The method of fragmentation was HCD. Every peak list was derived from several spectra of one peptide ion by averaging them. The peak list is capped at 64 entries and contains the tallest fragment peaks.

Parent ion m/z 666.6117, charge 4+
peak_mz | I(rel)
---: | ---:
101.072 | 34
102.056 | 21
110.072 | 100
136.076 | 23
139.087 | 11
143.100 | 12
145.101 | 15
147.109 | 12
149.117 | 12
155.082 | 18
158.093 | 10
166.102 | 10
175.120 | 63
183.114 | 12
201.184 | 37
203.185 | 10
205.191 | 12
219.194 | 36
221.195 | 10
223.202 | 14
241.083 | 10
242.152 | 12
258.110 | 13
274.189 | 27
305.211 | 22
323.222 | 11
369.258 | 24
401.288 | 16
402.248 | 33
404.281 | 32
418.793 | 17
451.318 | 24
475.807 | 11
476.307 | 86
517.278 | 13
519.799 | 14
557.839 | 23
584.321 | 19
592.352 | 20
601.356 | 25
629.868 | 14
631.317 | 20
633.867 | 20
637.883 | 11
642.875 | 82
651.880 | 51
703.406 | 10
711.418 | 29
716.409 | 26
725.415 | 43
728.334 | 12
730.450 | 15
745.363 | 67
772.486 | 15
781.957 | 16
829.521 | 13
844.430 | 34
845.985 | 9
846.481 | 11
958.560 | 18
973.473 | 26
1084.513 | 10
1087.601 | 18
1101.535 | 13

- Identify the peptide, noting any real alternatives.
  (+304.21)-K(+304.21)VDYSTFLQEVNNDQVR (almost certain, 99%)

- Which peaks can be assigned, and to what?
  Q immonium at 101.072; E immonium at 102.056; Y immonium at 136.076; y1-NH3 at 158.093; y1 at 175.120; int(LQ) at 242.152; int(QE) at 258.110; y2 at 274.189; whole tag at 305.211; b1++ at 369.258; y3 at 402.248; b2++ at 418.793; b3++ at 476.307; y4 at 517.278; b4++ at 557.839; b5-H2O++ at 592.352; b5++ at 601.356; y5 at 631.317; b6-H2O++ at 642.875; b6++ at 651.880; b7-H2O++ at 716.409; b7++ at 725.415; y6-NH3 at 728.334; y6 at 745.363; b8++ at 781.957; y7 at 844.430; b9++ at 845.985; b9++ isotope at 846.481; y8 at 973.473; y9-NH3 at 1084.513; y9 at 1101.535